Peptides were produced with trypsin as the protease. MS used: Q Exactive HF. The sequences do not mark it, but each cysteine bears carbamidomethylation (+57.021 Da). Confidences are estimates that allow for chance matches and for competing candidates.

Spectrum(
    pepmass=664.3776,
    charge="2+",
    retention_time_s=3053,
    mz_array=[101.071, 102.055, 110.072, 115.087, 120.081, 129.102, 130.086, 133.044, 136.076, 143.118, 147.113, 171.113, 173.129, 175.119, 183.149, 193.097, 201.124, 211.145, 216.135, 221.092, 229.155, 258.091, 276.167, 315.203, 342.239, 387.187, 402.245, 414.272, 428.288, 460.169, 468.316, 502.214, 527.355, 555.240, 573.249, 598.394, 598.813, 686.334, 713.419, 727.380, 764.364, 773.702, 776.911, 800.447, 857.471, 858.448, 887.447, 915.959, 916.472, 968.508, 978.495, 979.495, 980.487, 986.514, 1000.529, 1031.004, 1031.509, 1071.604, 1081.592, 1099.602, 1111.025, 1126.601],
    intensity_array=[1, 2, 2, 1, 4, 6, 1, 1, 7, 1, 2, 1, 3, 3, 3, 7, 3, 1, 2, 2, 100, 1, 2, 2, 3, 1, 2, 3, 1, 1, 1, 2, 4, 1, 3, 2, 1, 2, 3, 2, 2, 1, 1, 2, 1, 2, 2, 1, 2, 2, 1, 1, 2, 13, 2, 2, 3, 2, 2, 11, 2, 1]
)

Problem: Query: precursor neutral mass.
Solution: That works out to 1326.741 Da: (m/z − 1.00728) × 2.

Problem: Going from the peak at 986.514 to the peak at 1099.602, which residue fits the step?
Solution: The spacing comes out at 113.088. That corresponds to leucine or isoleucine (L/I), residue mass 113.084.

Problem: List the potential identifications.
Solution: SKVVIADSGELPL - 99%

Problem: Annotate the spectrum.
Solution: 229.155: y2, 342.239: y3, 216.135: b2, 315.203: b3, 414.272: b4, 527.355: b5, 598.394: b6, 713.419: b7, 800.447: b8, 857.471: b9, 986.514: b10, 1099.602: b11, 211.145: y2-H2O, 968.508: b10-H2O, 1081.592: b11-H2O, 1071.604: a11, 387.187: internal-IADS, 102.055: E immonium

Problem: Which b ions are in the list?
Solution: b2, b3, b4, b5, b6, b7, b8, b9, b10 and b11.

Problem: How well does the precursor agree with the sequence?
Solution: The error is +0.9 ppm relative to the theoretical m/z of 664.3770.

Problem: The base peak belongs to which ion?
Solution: m/z 229.155 represents y2, namely the last 2 residues (PL), charge 1+.